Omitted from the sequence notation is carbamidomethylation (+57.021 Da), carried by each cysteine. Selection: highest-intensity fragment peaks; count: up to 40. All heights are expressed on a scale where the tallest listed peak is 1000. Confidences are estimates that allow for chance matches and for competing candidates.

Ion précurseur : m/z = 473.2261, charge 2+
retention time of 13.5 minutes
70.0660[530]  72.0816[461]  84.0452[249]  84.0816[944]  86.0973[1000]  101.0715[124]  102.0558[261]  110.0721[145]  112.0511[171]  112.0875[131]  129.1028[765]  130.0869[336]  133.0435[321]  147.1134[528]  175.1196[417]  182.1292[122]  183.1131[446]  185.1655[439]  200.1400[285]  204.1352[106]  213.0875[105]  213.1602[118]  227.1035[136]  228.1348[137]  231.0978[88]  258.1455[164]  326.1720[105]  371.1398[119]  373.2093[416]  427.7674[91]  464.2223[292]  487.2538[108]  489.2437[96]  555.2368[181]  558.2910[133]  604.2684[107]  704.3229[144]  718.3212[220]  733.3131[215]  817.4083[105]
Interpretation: QVCANPEK
Certainty: 99%
Next best: none
Chemical formula: C38H64N12O14S | Theoretical neutral mass: 944.4386 Da | Precursor mass error: -1.0 ppm | Explained intensity: 61% | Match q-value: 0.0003 | Protein match: C-C motif chemokine 5 (CCL5, P13501) | Protein positions: 71-78 | Species: Homo sapiens | Order not shown by the fragments: Q1-V2, P6-E7
Matched peaks: [(84.0816, "imm K-NH3"), (129.1028, "y1-H2O"), (70.0660, "imm P"), (147.1134, "y1"), (72.0816, "imm V"), (373.2093, "y3"), (130.0869, "y1-NH3"), (133.0435, "imm C(cam)"), (464.2223, "p-H2O^2"), (200.1400, "a2"), (102.0558, "imm E"), (84.0452, "imm E-H2O"), (718.3212, "y6"), (555.2368, "b5-H2O"), (258.1455, "y2-H2O"), (228.1348, "b2"), (558.2910, "y5"), (101.0715, "a1"), (371.1398, "b3-NH3"), (487.2538, "y4")]

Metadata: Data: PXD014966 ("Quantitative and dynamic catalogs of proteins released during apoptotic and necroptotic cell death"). Biological source: Homo sapiens. The study maps proteins released by human myeloid cells undergoing TNF-induced apoptosis or necroptosis using label-free proteomics in time-course experiments. These runs are total proteomes of cells treated with vehicle, a caspase inhibitor, or TNF plus a SMAC mimetic for 1 to 7 hours. Recorded for this sample: time: 7 h; method: label-free. The proteins were cleaved with trypsin. Note that fragmentation was by HCD.